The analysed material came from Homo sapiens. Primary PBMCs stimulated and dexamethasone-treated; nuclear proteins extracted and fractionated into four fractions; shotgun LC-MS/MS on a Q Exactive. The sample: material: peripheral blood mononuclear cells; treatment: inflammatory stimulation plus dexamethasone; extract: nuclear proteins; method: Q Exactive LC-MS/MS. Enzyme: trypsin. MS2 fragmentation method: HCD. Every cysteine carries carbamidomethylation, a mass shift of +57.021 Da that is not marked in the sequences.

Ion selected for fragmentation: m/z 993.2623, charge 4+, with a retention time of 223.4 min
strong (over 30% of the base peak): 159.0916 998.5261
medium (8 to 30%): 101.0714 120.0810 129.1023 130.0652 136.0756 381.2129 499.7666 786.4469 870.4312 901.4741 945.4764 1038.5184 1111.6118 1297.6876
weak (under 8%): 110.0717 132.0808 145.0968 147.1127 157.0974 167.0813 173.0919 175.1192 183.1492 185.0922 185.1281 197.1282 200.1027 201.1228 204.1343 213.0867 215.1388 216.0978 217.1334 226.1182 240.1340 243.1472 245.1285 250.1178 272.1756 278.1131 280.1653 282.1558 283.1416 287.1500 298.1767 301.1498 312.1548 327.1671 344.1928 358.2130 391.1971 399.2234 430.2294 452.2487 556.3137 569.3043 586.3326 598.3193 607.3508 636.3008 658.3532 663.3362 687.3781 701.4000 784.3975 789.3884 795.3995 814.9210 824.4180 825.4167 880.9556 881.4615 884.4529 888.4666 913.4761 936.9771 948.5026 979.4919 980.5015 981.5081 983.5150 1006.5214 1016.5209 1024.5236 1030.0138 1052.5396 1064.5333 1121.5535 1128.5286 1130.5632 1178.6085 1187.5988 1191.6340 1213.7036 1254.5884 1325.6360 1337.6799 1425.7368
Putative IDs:
1) KNTPFLYDLVM[Oxidation]THALEWPSLTAQWLPDVTRPEGK (very strong)
Modifications: oxidation on M11
Chemical formula: C183H277N45O52S
Monoisotopic mass: 3969.0135 Da
Cleavages seen: 22 of 33
Taxon: Homo sapiens
Residues the ladder does not order: K1-N2, P4-L6, Y7-D8, L9-V10, M11-A14, P18-S19, L20-T21, P31-E32
Fragment annotation:
* 998.5261 = y9
* 159.0916 = imm. W
* 129.1023 = y1-H2O
* 120.0810 = imm. F
* 499.7666 = y9++
* 786.4469 = y7
* 945.4764 = b16++
* 1038.5184 = b17++
* 1111.6118 = y10
* 1297.6876 = y11
* 101.0714 = imm. Q
* 136.0756 = imm. Y
* 901.4741 = y8
* 213.0867 = int(PD)
* 185.0922 = int(PS)
* 110.0717 = imm. H
* 173.0919 = int(TA)
* 687.3781 = y6
* 344.1928 = b3
* 569.3043 = y5-NH3
* 1121.5535 = b19-H2O++
* 981.5081 = y9-NH3
* 598.3193 = int(PSLTAQ)
* 167.0813 = int(PS-H2O)
* 200.1027 = int(AQ)
* 881.4615 = b15++ M+1
* 430.2294 = y4
* 204.1343 = y2
* 243.1472 = b2
* 226.1182 = b2-NH3
* 245.1285 = int(PF)
* 979.4919 = b8
* 280.1653 = int(PSL-H2O)
* 1130.5632 = b19++
* 145.0968 = int(TA-CO)
* 556.3137 = y10++
* 825.4167 = b21+++
* 283.1416 = int(TAQ-H2O)
* 824.4180 = b14++
* 215.1388 = int(LT)
* 185.1281 = int(AL)
* 399.2234 = int(PSLT)
* 197.1282 = int(LT-H2O)
* 358.2130 = int(PFL)
* 217.1334 = int(PF-CO)
* 216.0978 = int(NT)
* 880.9556 = b15++
* 301.1498 = int(TAQ)
* 147.1127 = y1
* 636.3008 = int(PFLYD)
* 586.3326 = y5
* 327.1671 = b3-NH3
* 312.1548 = int(PDV)
* 157.0974 = int(PS-CO)
* 701.4000 = b6
* 201.1228 = int(SL)
* 884.4529 = y8-NH3
* 298.1767 = int(PSL)
* 1191.6340 = b10
* 1425.7368 = y12